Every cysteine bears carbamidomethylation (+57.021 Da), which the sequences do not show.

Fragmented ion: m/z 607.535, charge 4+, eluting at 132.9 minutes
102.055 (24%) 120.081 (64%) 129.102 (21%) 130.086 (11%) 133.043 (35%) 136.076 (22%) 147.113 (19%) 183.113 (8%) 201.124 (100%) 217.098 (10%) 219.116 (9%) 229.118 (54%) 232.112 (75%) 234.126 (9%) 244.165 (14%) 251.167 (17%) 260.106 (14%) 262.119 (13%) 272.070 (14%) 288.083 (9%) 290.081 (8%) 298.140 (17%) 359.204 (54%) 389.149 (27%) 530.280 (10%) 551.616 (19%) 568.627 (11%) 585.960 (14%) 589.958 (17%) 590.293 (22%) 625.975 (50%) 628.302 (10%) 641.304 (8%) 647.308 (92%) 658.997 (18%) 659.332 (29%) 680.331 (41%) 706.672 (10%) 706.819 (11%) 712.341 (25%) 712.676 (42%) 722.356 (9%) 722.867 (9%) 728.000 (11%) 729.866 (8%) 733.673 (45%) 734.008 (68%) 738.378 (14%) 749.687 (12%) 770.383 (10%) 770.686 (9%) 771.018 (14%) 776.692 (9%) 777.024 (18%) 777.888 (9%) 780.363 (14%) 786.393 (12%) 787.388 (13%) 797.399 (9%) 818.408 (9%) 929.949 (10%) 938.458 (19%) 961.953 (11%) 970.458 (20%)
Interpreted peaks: y(4)++ (251.17), y(6)++ +SE (359.20), y(12)++ (770.38), y(13)+++ +I (551.62), y(14)+++ +D (589.96), y(15)+++ +D (628.30), y(16)++ +G (970.46), y(16)+++ (647.31), y(17)+++ +V (680.33), y(18)+++ +C (733.67), y(19)+++ +E (776.69), b(2) +VE (229.12), b(3) +C (389.15), y(12)-CH4SO++ (738.38), y(13)-NH3++ (818.41), y(16)-CH4SO++ (938.46), y(16)-NH3++ (961.95), a(2) (201.12), internal CV-CO (232.11), internal CV (260.11), internal EC-H2O (272.07), internal GDD (288.08), internal EC (290.08), immonium E (102.06), immonium F (120.08), immonium C(cam) (133.04), y(14)+++ isotope (590.29), y(18)+++ isotope (734.01), y(19)+++ isotope (777.02)
Rank 1: VECVGDDIAWM[Oxidation]RFDSEGRLR (near certain, 99%)
Mods: oxidation on M11 | Theoretical neutral mass: 2426.1107 Da | Measured neutral mass: 2426.111 Da | Order not fixed by the main ion series: A9-D14, S15-E16, G17-R20

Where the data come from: The sample originates from Homo sapiens. Sample details: method: Q Exactive, LC-MS/MS. Protease: trypsin. Fragmentation: HCD.